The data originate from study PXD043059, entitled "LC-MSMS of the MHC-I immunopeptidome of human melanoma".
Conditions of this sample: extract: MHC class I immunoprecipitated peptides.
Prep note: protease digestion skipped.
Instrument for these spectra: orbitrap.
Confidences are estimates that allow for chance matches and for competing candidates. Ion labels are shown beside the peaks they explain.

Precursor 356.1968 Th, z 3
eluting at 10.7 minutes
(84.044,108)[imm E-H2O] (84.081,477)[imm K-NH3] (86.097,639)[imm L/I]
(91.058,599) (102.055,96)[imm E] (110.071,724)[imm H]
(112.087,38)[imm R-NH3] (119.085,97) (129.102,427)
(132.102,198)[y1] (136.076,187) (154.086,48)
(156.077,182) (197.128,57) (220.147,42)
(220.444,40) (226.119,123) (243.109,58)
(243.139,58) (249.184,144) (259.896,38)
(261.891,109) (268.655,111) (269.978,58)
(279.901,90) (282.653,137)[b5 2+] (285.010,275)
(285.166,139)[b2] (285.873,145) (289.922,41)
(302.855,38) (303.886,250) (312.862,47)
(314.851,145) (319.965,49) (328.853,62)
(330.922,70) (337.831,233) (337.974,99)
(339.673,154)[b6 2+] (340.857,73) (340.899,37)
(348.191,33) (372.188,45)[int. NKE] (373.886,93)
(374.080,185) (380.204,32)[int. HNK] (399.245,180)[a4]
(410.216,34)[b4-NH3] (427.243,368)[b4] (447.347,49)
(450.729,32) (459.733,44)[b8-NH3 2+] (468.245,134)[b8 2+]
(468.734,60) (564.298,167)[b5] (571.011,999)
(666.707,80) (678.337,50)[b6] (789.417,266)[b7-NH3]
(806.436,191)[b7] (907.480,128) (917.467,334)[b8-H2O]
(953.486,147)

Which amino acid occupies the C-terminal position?
The residue is leucine or isoleucine (L/I).

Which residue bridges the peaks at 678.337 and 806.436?
Between the peaks lies a gap of 128.099, matching lysine (K), for which the residue mass is 128.095.

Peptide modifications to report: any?
The answer is no.

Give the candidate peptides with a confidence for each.
RQAAHNKEL (99%)

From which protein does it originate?
Rho guanine nucleotide exchange factor 40 (ARHGEF40, Q8TER5), residues 1373 to 1381.